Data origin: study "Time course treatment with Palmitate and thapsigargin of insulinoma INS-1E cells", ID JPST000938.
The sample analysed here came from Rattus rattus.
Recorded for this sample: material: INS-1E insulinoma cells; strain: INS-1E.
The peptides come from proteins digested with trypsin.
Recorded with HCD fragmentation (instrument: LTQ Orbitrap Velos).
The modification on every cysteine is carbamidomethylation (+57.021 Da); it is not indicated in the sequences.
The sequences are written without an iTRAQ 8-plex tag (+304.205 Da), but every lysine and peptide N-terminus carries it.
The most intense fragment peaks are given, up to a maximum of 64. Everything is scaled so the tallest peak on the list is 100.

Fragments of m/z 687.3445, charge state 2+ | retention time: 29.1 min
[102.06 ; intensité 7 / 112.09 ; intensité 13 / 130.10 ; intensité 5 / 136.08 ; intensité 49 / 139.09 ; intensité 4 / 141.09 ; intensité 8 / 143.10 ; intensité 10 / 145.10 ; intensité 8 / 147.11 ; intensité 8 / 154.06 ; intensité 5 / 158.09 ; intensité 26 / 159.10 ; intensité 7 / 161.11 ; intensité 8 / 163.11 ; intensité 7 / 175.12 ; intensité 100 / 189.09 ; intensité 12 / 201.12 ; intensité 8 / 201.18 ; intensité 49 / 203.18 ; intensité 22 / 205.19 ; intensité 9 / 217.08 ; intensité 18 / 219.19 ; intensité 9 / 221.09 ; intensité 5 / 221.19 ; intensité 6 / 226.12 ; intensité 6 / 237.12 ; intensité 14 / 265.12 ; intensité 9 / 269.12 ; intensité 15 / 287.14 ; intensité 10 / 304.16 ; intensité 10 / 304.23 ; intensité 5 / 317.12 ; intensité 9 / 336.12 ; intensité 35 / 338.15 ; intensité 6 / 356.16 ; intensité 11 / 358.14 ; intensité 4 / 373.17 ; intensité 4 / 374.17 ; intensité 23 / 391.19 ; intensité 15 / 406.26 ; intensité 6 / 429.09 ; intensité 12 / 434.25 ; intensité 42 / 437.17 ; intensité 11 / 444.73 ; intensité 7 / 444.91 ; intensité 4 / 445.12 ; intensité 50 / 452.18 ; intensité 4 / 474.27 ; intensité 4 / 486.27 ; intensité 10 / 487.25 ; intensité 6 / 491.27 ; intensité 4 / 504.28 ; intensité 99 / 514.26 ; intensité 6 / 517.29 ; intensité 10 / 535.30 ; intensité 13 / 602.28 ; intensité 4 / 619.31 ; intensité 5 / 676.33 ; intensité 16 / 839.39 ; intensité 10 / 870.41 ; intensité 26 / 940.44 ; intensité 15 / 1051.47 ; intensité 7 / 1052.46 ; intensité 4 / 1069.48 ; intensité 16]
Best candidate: ETYGDISER 99%
Modifications: only the fixed ones
Elemental formula: C51[13C]7H92N15[15N]O22
Calculated monoisotopic mass: 1372.6777 Da
Precursor mass error: -2.4 ppm
Bonds covered: 8 of 8
Protein: Polypeptide N-acetylgalactosaminyltransferase (Galnt4, Q3KR95)
Location: 404-412
Observed mass: 1372.674 Da
Residues the ladder does not order: none
Explained peaks:
| m/z | ion |
|---|---|
| 175.12 | y1 |
| 504.28 | y4 |
| 136.08 | imm. Y |
| 434.25 | b1 |
| 336.12 | YGD internal |
| 158.09 | y1-NH3 |
| 870.41 | b5 |
| 374.17 | y3-NH3 |
| 217.08 | SE internal |
| 676.33 | y6 |
| 391.19 | y3 |
| 940.44 | y8 |
| 237.12 | TY-CO internal |
| 112.09 | imm. R-NH3 |
| 535.30 | b2 |
| 189.09 | SE-CO internal |
| 437.17 | TYGD internal |
| 517.29 | b2-H2O |
| 287.14 | y2-NH3 |
| 304.16 | y2 |
| 486.27 | y4-H2O |
| 839.39 | y7 |
| 265.12 | TY internal |
| 201.12 | IS internal |
| 102.06 | imm. E |
| 487.25 | y4-NH3 |
| 406.26 | a1 |
| 619.31 | y5 |
| 221.09 | YG internal |
| 602.28 | y5-NH3 |
| 373.17 | GDIS internal |